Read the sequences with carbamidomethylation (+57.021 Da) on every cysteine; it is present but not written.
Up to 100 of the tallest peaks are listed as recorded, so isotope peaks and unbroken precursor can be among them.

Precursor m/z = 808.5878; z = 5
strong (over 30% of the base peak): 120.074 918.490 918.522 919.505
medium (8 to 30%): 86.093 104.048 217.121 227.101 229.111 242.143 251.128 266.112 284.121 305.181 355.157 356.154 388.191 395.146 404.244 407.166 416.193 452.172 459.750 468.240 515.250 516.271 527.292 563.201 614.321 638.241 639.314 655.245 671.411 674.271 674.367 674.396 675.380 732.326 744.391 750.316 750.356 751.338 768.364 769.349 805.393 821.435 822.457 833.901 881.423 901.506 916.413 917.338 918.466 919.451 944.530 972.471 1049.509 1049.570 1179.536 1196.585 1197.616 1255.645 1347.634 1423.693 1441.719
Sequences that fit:
1. EGPEGANLFIYHLPQEFGDQDLLQMFMPFGNVVSAK	strong
Mods: none
Elemental formula: C185H272N44O54S2
Monoisotopic mass: 4037.9332 Da
Error: -7.6 ppm
Intensity explained: 61%
Bond coverage: 13 of 35
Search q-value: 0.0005
From protein: CUGBP Elav-like family member 1 (CELF1, Q92879)
Protein's organism: Homo sapiens
Residues whose order the peaks leave open: E1-P3, E4-N7, F9-L13, P14-Q15, E16-D21, L22-M25, G30-V32, S34-K36
Annotated peaks:
* 86.093 = immonium L/I
* 227.101 = PE internal
* 242.143 = LQ internal
* 266.112 = b3-H2O
* 284.121 = b3
* 305.181 = y3
* 355.157 = PQE internal
* 395.146 = b4-H2O
* 404.244 = y4
* 407.166 = QMF internal
* 416.193 = PFGN internal
* 452.172 = b5-H2O
* 459.750 = y9(2+)
* 468.240 = LPQE internal
* 515.250 = PFGNV internal
* 516.271 = y10-H2O(2+)
* 527.292 = IYHL internal
* 614.321 = PFGNVV internal
* 638.241 = b7-NH3
* 655.245 = b7
* 674.271 = PQEFGD internal
* 674.396 = y7
* 750.356 = b8-H2O
* 751.338 = b8-NH3
* 768.364 = b8
* 821.435 = y8
* 833.901 = b15(2+)
* 901.506 = y9-NH3
* 918.490 = y9
* 919.505 = y9 M+1
* 1049.509 = b19-NH3(2+)
* 1049.570 = y10
* 1179.536 = b21(2+)
* 1196.585 = y11
* 1347.634 = b24-H2O(2+)
* 1423.693 = b13-H2O
* 1441.719 = b13

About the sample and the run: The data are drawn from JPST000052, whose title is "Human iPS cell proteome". Sample: Homo sapiens. Recorded for this sample: strain: 201B7 (induced pluripotent stem cell line); material: cells. Peptides were generated by digestion with trypsin. The mass spectrometer was TripleTOF 5600.